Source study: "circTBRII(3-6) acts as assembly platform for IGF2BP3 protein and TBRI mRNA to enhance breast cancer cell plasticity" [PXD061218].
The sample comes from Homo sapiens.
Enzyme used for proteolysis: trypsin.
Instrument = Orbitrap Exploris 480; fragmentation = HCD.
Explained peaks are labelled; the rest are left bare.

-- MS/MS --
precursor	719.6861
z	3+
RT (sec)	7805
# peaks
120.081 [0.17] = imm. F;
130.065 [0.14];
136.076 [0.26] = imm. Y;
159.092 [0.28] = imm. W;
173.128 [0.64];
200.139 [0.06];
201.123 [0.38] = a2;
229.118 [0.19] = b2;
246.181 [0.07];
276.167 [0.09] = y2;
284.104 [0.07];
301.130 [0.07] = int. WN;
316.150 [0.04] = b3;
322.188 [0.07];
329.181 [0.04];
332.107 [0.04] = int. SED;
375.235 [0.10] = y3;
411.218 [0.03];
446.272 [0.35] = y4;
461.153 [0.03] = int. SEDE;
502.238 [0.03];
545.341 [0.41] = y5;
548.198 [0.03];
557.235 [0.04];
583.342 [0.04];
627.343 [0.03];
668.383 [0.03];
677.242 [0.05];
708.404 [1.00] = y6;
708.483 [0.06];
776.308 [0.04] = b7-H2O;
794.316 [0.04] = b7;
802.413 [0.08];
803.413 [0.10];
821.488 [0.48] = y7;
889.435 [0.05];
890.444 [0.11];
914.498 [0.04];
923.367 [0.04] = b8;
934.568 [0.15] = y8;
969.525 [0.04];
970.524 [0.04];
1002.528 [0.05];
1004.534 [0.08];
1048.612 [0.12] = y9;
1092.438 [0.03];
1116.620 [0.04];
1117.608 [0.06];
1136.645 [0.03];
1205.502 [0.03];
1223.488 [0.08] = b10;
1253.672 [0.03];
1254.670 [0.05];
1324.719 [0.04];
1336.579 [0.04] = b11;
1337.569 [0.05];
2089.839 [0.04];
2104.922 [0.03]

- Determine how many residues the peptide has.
  18 residues.

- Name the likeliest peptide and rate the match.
    VESFSEDEWNLLYVAVTR, 99%

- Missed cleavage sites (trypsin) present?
  Zero missed sites.